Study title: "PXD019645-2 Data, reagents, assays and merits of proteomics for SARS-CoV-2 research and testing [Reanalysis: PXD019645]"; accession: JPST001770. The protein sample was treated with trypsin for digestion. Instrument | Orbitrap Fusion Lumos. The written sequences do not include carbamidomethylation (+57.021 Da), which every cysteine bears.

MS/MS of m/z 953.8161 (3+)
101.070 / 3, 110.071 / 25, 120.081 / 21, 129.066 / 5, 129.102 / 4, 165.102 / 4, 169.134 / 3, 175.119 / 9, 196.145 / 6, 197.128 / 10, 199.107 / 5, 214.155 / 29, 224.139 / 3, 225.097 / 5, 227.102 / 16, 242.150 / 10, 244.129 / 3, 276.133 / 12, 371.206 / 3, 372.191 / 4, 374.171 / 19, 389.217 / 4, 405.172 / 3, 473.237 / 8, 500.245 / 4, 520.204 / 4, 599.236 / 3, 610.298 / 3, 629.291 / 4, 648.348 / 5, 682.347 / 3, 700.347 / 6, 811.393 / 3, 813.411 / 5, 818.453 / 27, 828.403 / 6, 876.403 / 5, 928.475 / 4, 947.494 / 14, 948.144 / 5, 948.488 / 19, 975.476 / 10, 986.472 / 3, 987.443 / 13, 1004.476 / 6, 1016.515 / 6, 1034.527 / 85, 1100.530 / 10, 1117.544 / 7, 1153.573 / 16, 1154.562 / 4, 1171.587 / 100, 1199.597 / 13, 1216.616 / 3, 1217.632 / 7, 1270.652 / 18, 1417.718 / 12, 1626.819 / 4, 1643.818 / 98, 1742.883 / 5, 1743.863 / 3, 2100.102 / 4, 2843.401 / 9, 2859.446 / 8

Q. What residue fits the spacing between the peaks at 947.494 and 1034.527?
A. Measured gap 87.033 versus residue mass 87.032: a match to serine (S).

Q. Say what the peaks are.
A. 175.119 is y1, 648.348 is y5, 818.453 is y7, 947.494 is y8, 1034.527 is y9, 1171.587 is y10, 1270.652 is y11, 1417.718 is y12, 1643.818 is y14, 1742.883 is y15, 242.150 is b2, 389.217 is b3, 1117.544 is b9, 1216.616 is b10, 1016.515 is y9-18, 1153.573 is y10-18, 1154.562 is y10-17, 813.411 is y14-18^2+, 224.139 is b2-18, 371.206 is b3-18, 372.191 is b3-17, 500.245 is b4-17, 629.291 is b5-17, 987.443 is b8-17, 1100.530 is b9-17, 1199.597 is b10-17, 101.070 is a1, 214.155 is a2, 948.144 is precursor-17^3+, 169.134 is int(VP-28), 197.128 is int(VP), 199.107 is int(PE-28), 225.097 is int(HS), 227.102 is int(PE), 244.129 is int(DK), 276.133 is int(FQ), 374.171 is int(PEF), 405.172 is int(FQE), 473.237 is int(VPEF), 520.204 is int(FQED), 610.298 is int(PEFVH), 110.071 is H immonium, 120.081 is F immonium

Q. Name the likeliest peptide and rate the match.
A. QIFQEDKDLVPEFVHSEGLSCLIR, probability 0.99